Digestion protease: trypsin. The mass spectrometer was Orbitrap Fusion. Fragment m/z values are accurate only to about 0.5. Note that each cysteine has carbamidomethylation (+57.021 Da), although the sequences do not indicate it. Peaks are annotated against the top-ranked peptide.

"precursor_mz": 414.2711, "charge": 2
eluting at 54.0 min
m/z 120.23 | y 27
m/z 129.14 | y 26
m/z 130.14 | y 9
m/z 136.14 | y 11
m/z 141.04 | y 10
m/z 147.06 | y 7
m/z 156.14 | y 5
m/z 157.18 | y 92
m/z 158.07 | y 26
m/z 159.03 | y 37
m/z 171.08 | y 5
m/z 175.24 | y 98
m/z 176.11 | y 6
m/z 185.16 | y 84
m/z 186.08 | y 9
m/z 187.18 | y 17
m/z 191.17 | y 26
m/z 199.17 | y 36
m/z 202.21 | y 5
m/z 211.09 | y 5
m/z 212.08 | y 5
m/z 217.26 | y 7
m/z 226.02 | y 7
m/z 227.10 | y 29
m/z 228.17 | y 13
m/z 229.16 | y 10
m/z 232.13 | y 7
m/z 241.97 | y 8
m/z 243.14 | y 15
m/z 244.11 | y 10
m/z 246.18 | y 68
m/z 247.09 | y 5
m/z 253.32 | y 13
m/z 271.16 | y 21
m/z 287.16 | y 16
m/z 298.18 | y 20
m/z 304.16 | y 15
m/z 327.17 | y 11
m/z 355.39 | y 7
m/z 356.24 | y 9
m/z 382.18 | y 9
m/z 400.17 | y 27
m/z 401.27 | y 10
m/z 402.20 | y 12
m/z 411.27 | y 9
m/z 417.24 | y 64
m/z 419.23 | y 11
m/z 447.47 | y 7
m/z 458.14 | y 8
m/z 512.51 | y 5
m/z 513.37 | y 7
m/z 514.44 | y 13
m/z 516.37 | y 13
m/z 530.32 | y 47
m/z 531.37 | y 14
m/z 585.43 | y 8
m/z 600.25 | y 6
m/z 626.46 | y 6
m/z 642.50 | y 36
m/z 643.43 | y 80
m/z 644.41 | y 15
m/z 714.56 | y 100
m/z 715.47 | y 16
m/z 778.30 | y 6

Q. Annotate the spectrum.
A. y6 (714.56) | y1 (175.24) | a2 (157.18) | b2 (185.16) | y5 (643.43) | y3 (417.24) | y4 (530.32) | b3 (298.18) | y6 iso1 (715.47) | y2-NH3 (287.16) | y2 (304.16) | y5 iso1 (644.41) | y4 iso1 (531.37) | b4 (411.27) | y4-NH3 (513.37) | y5-NH3 (626.46)

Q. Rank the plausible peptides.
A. IALILER (99%)

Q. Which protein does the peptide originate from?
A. NAD dependent epimerase/dehydratase family protein (MSMEG_2941, A0QWH2), residues 12 to 18.

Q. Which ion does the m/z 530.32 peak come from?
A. m/z 530.32: y4, the last 4 residues (ILER), charge 1+.